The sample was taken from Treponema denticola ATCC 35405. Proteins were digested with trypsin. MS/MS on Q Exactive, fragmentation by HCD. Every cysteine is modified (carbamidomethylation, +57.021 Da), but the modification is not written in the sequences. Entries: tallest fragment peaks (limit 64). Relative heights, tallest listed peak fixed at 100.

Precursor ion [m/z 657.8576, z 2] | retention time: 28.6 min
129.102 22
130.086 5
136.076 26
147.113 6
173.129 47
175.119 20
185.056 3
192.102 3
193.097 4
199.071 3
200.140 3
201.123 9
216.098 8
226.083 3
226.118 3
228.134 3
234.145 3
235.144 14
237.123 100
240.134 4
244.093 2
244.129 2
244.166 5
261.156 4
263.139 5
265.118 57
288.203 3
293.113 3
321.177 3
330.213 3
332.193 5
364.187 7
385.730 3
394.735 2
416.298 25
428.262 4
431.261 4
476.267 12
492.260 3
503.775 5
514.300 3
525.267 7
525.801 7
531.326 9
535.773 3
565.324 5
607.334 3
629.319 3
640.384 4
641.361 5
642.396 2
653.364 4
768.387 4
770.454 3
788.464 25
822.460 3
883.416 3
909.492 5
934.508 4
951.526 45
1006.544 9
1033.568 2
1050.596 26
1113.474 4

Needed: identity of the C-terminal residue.
Arginine, symbol R.

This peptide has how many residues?
The peptide is 10 residues long.

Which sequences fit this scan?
{"TYVYEKDKLR": "very strong, 99%"}

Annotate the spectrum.
- imm. Y, 136.08
- y1, 175.12
- int YV-CO, 235.14
- a2, 237.12
- int KD, 244.13
- int YV, 263.14
- b2, 265.12
- y2, 288.20
- int YE, 293.11
- y5++, 330.21
- b3, 364.19
- y6-H2O++, 385.73
- y6++, 394.74
- y3, 416.30
- y7++, 476.27
- y4-NH3, 514.30
- y8++, 525.80
- y4, 531.33
- y9++, 607.33
- y5-NH3, 642.40
- y6-H2O, 770.45
- y6, 788.46
- y7-NH3, 934.51
- y7, 951.53
- y8-NH3, 1033.57
- y8, 1050.60

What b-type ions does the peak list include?
b2 and b3.

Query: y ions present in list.
y1, y2, y3, y4, y5, y6, y7, y8 and y9.

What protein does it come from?
Cytoplasmic filament protein A (cfpA, Q73PF7), residues 489 to 498.

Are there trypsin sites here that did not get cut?
2 in total, after K6 and K8.